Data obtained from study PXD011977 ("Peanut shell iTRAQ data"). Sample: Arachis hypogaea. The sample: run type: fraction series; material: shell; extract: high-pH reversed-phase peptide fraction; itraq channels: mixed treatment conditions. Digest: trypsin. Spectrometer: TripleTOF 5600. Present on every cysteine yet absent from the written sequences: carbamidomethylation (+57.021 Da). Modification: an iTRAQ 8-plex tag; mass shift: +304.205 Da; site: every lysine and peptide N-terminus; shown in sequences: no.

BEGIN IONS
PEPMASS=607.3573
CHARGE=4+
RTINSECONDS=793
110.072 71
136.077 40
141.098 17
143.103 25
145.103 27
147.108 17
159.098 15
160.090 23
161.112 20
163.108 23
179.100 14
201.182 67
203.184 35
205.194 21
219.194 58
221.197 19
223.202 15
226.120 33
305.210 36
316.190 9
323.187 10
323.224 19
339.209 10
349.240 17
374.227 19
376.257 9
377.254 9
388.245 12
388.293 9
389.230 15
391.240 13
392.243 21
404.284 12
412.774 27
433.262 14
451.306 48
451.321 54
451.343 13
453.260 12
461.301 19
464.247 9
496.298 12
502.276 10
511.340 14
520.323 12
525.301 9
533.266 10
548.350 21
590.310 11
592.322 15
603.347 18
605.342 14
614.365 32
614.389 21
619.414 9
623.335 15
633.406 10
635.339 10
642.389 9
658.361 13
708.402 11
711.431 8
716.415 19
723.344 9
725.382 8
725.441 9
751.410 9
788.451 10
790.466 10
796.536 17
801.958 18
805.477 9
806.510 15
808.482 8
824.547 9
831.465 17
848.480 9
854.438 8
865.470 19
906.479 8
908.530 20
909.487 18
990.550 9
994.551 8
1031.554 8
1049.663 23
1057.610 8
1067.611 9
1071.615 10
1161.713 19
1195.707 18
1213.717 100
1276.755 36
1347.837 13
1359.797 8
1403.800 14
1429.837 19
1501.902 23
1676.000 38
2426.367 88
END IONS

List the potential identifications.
{"SKPQINATLNHYK": "99%"}

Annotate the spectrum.
110.072 is H immonium, 136.077 is Y immonium, 392.243 is b1, 412.774 is b2++, 451.321 is y1, 461.301 is b3++, 614.389 is y2, 716.415 is b8-NH3++, 796.536 is a2, 801.958 is y11++, 824.547 is b2, 865.470 is y4, 1049.663 is b4, 1213.717 is precursor++, 1347.837 is b7, 1676.000 is b10

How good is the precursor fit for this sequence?
The theoretical value, m/z 607.3625, yields a relative error of -8.6 ppm.